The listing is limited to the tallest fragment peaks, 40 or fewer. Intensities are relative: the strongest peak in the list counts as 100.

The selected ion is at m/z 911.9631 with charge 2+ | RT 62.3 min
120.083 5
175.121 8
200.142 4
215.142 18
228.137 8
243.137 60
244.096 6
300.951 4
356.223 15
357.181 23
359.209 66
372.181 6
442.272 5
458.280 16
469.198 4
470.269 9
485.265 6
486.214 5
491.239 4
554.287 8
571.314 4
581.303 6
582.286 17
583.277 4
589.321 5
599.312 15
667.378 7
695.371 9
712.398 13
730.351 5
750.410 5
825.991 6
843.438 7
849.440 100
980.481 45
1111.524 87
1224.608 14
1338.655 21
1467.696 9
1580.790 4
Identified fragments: y1 (175.12), y3 (359.21), y4 (458.28), y5 (589.32), y7 (849.44), y8 (980.48), y9 (1111.52), y10 (1224.61), y11 (1338.66), y12 (1467.70), y13 (1580.79), b2 (243.14), b3 (356.22), b4 (485.27), b5 (599.31), b6 (712.40), b7 (843.44), y5-H2O (571.31), b5-H2O (581.30), b5-NH3 (582.29), b6-NH3 (695.37), a2 (215.14), internal-NI-CO (200.14), internal-NI (228.14), internal-EN (244.10), internal-LEN (357.18), internal-ELE (372.18), internal-LENI (470.27), internal-PYMV (491.24)
Best match: LELENIMMPYMVPSR [confident]
Elemental formula: C80H131N19O23S3; Calculated monoisotopic mass: 1821.8827 Da; Share of listed intensity explained: 91%; Bond coverage: 11 of 14; Protein: D-alanine--D-alanyl carrier protein ligase (dltA, A0AB35FYS0); Position in protein: 468-482; Order not fixed by the main ion series: L1-E2, P9-Y10, P13-S14

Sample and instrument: Sample conditions: material: bacterial cells; medium: meat simulation medium; time: exponential growth phase. Cleavage enzyme: trypsin. Acquisition: HCD on Q Exactive HF-X.